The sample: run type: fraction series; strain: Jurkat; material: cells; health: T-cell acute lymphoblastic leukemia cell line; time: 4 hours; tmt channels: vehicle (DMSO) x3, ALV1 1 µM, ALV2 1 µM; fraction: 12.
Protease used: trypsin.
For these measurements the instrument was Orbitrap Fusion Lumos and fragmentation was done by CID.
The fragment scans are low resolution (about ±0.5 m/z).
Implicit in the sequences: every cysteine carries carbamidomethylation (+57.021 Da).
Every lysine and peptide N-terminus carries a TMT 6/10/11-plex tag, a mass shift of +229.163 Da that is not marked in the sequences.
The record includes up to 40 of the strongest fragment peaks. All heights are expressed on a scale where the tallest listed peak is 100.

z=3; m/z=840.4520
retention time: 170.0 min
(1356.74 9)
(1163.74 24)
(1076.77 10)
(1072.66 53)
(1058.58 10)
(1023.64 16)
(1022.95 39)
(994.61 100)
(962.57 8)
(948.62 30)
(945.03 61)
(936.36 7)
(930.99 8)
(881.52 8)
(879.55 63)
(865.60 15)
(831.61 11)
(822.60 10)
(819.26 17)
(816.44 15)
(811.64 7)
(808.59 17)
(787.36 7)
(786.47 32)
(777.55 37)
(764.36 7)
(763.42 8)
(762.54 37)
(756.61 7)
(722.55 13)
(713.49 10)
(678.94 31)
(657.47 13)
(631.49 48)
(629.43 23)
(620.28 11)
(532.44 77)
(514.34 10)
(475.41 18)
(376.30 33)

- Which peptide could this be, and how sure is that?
  SLM[Oxidation]VDHVTEVSQWMVGVK
Confidence in the match: 99%

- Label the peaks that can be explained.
  376.30  y1
475.41  y2
532.44  y3
631.49  y4
762.54  y5
948.62  y6
1076.77  y7
1163.74  y8
629.43  b9^2+
1356.74  b10
678.94  b10^2+
722.55  b11^2+
786.47  b12^2+
879.55  b13^2+
945.03  b14^2+
994.61  b15^2+
1022.95  b16^2+
1072.66  b17^2+
1058.58  y7-H2O
620.28  b9-H2O^2+
713.49  b11-H2O^2+
777.55  b12-H2O^2+
514.34  b7^2+ or y3-H2O
763.42  y5 isotope